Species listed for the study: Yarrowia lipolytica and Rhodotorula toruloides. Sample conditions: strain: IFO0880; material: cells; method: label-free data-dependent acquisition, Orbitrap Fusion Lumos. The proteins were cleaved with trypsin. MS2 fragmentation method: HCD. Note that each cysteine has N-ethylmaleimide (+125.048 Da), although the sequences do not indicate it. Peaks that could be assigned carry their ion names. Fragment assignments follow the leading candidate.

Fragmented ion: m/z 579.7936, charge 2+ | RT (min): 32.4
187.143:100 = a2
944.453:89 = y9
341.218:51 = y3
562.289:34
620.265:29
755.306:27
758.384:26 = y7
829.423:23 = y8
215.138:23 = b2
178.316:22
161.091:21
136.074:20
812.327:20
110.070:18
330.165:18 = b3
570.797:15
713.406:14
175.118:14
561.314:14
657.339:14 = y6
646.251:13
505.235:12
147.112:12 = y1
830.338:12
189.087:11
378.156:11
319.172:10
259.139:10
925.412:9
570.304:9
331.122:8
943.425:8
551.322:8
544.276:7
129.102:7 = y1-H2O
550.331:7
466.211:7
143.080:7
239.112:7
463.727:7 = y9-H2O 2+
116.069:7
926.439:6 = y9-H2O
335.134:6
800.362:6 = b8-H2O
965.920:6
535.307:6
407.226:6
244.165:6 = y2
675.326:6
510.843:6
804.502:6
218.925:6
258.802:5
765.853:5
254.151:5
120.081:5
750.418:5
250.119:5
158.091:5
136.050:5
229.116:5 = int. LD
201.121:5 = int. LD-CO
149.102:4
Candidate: TLDATGQMPPK
Assignment confidence: 99%
Mods: none
Matched intensity: 44%
Protein match: rRNA adenine N(6)-methyltransferase (FGENESH: predicted gene_16.130, A0A0K3CQG8)
Organism: Rhodotorula toruloides
Precursor neutral mass: 1157.573 Da
Order not shown by the fragments: T1-L2, G6-M8